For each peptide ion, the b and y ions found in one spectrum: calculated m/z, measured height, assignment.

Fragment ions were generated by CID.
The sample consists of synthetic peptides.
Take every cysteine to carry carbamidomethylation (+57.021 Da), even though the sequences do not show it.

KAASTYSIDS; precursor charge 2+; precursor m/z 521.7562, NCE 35
469.23 / 100 [b9++]; 822.44 / 92 [b8]
937.46 / 34 [b9]; 221.08 / 31 [y2]
622.32 / 26 [b6]; 709.35 / 23 [b7]
421.19 / 22 [y4]; 459.26 / 15 [b5]
584.26 / 9 [y5]; 411.72 / 8 [b8++]
685.30 / 7 [y6]; 271.18 / 5 [b3]
334.16 / 5 [y3]; 358.21 / 5 [b4]
230.13 / 4 [b5++]; 355.18 / 4 [b7++]
772.34 / 4 [y7]; 843.37 / 3 [y8]
200.14 / 1 [b2]

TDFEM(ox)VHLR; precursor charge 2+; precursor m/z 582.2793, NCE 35
474.24 / 100 [y7++]; 425.26 / 37 [y3]
671.37 / 21 [y5]; 524.33 / 18 [y4]
800.41 / 18 [y6]; 288.20 / 16 [y2]
947.48 / 15 [y7]; 876.36 / 13 [b7]
531.76 / 11 [y8++]; 989.44 / 10 [b8]
739.30 / 7 [b6]; 217.08 / 6 [b2]
493.19 / 6 [b4]; 175.12 / 5 [y1]
364.15 / 5 [b3]; 640.23 / 5 [b5]
336.19 / 2 [y5++]; 400.71 / 2 [y6++]

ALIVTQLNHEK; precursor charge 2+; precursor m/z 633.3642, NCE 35
869.45 / 100 [y7]; 541.30 / 57 [y9++]
968.52 / 56 [y8]; 527.26 / 31 [y4]
298.21 / 27 [b3]; 484.76 / 26 [y8++]
768.40 / 25 [y6]; 990.57 / 16 [b9]
1081.60 / 16 [y9]; 640.34 / 15 [y5]
739.47 / 15 [b7]; 1119.62 / 15 [b10]
560.31 / 14 [b10++]; 435.23 / 13 [y7++]
413.21 / 12 [y3]; 853.51 / 11 [b8]
397.28 / 10 [b4]; 498.33 / 10 [b5]
597.85 / 10 [y10++]; 276.16 / 6 [y2]
626.39 / 6 [b6]; 185.13 / 5 [b2]
384.70 / 5 [y6++]; 495.79 / 4 [b9++]

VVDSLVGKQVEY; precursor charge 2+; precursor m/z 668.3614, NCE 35
577.82 / 100 [b11++]; 1025.60 / 53 [b10]
723.37 / 31 [y6]; 613.36 / 28 [b6]
1154.64 / 27 [b11]; 514.29 / 24 [b5]
822.44 / 23 [y7]; 926.53 / 18 [b9]
513.30 / 14 [b10++]; 311.12 / 8 [y2]
463.77 / 6 [b9++]; 798.47 / 6 [b8]
569.29 / 5 [y10++]; 1137.58 / 4 [y10]
314.17 / 3 [b3]; 410.19 / 3 [y3]
538.25 / 3 [y4]; 935.52 / 2 [y8]
399.74 / 1 [b8++]; 401.20 / 1 [b4]
1022.55 / 1 [y9]

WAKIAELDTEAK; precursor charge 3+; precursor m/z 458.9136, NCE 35
563.27 / 100 [y5]; 594.83 / 100 [y11++]
406.74 / 70 [b7++]; 448.24 / 50 [y4]
559.31 / 50 [y10++]; 676.35 / 50 [y6]
338.68 / 45 [y6++]; 699.38 / 40 [b6]
350.19 / 35 [b6++]; 218.15 / 30 [y2]
570.34 / 30 [b5]; 614.81 / 25 [b11++]
579.30 / 20 [b10++]; 258.12 / 15 [b2]
403.20 / 15 [y7++]; 495.26 / 15 [y9++]
285.67 / 10 [b5++]; 147.11 / 5 [y1]
224.62 / 5 [y4++]; 282.14 / 5 [y5++]
347.19 / 5 [y3]; 386.22 / 5 [b3]
438.72 / 5 [y8++]; 499.30 / 5 [b4]
812.47 / 5 [b7]

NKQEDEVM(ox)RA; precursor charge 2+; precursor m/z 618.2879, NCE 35
993.43 / 100 [y8]; 573.76 / 85 [b9++]
865.37 / 65 [y7]; 561.27 / 55 [y9++]
736.33 / 40 [y6]; 492.26 / 30 [y4]
371.20 / 25 [b3]; 393.19 / 25 [y3]
243.15 / 20 [b2]; 497.22 / 10 [y8++]
500.25 / 10 [b4]; 744.32 / 10 [b6]
843.38 / 10 [b7]; 246.16 / 5 [y2]
495.71 / 5 [b8++]

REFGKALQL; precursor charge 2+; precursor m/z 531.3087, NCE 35
802.46 / 100 [b7]; 618.34 / 51 [b5]
465.76 / 39 [b8++]; 689.37 / 32 [b6]
401.73 / 23 [b7++]; 260.16 / 19 [y2]
490.24 / 14 [b4]; 444.28 / 13 [y4]
433.22 / 12 [b3]; 286.15 / 9 [b2]
373.24 / 8 [y3]; 776.47 / 6 [y7]
345.19 / 4 [b6++]; 629.40 / 4 [y6]
905.51 / 3 [y8]; 309.67 / 2 [b5++]
453.26 / 2 [y8++]; 572.38 / 1 [y5]
930.52 / 1 [b8]

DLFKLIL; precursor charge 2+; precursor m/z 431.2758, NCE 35
633.43 / 100 [y5]; 229.12 / 37 [b2]
730.45 / 29 [b6]; 486.36 / 11 [y4]
132.10 / 6 [y1]; 376.19 / 6 [b3]
365.73 / 5 [b6++]; 617.37 / 3 [b5]
245.19 / 2 [y2]; 358.27 / 2 [y3]
504.28 / 2 [b4]